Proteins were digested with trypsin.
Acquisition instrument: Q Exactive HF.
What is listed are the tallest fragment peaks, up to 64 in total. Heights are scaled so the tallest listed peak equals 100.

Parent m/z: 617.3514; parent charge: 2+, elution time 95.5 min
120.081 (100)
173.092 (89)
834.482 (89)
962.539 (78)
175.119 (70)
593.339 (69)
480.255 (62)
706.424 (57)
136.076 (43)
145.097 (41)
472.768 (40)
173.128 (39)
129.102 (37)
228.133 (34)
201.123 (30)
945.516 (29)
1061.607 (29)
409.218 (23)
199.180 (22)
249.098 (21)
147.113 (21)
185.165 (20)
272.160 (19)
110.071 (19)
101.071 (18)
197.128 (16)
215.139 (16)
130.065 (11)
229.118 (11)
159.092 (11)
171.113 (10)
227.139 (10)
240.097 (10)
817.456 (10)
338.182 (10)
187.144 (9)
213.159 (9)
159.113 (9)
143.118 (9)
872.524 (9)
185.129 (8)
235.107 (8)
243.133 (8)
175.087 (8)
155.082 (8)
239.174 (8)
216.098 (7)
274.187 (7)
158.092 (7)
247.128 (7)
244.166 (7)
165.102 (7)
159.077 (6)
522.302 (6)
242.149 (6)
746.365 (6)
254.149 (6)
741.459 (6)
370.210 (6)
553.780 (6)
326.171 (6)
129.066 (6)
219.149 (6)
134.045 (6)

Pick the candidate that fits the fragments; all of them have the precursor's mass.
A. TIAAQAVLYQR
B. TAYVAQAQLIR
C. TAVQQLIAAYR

C: TAVQQLIAAYR. How many b and y ions does each candidate match? 2 for A, 3 for B and 11 for C.

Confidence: 99%
Peak labels:
Imm-Q 101.071
Imm-Y 136.076
AV-CO internal 143.118
a2 145.097
b2-H2O 155.082
y1-NH3 158.092
AV internal 171.113
b2 173.092
y1 175.119
IA internal 185.129
VQ internal 228.133
AY internal 235.107
QL internal 242.149
a3 244.166
b3-H2O 254.149
b3 272.160
y2 338.182
QQL internal 370.210
y3 409.218
y4 480.255
y5 593.339
y6 706.424
y7-NH3 817.456
y7 834.482
y8-NH3 945.516
y8 962.539
y9 1061.607